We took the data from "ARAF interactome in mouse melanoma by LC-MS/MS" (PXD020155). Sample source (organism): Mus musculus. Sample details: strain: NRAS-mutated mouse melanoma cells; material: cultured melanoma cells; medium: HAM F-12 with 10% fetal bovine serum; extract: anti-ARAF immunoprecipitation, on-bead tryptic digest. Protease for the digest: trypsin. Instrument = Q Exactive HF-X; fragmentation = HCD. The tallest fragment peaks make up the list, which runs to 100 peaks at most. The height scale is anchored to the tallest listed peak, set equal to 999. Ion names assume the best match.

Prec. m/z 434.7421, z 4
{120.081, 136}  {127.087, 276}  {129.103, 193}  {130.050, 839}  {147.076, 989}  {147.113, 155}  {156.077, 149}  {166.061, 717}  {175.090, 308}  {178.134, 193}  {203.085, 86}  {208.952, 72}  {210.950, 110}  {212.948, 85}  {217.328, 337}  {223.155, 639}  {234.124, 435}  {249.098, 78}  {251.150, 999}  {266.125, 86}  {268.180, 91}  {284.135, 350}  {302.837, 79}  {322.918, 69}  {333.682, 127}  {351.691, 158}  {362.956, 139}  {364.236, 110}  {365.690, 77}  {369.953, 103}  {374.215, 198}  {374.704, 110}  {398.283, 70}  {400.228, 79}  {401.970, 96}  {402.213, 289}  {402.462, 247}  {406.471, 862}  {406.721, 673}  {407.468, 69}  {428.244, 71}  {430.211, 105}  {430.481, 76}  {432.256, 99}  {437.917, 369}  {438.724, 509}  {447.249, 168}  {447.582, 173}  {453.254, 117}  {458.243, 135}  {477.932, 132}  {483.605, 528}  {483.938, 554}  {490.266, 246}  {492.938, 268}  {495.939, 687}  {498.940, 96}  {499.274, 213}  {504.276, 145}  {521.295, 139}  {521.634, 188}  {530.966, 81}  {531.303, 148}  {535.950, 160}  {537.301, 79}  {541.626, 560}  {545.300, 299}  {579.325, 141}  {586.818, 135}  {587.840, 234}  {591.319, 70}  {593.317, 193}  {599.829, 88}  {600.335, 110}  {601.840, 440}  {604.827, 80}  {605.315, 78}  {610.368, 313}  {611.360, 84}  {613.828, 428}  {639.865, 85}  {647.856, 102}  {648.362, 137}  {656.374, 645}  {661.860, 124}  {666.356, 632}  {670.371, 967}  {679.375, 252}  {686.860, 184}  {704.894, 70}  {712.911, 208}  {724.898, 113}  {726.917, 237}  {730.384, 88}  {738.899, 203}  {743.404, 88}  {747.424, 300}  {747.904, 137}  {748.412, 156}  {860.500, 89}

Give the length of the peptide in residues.
It contains 14 residues.

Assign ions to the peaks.
- 130.050: y1-NH3
- 147.076: y1
- 223.155: a2
- 251.150: b2
- 266.125: y2-H2O
- 284.135: y2
- 364.236: b3
- 406.471: y13^4
- 406.721: y13^4 iso1
- 430.211: y7-NH3^2
- 430.481: p-NH3^4
- 438.724: y7^2
- 447.249: b11^3
- 447.582: b11^3 iso1
- 458.243: y11^3
- 495.939: y12^3
- 541.626: y13^3
- 601.840: b10^2
- 605.315: y5
- 661.860: b11-NH3^2
- 670.371: b11^2
- 686.860: y11^2
- 726.917: b12^2
- 743.404: y12^2

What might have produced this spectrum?
IHIKRPDDRAHLHQ
Confidence in the match: 99%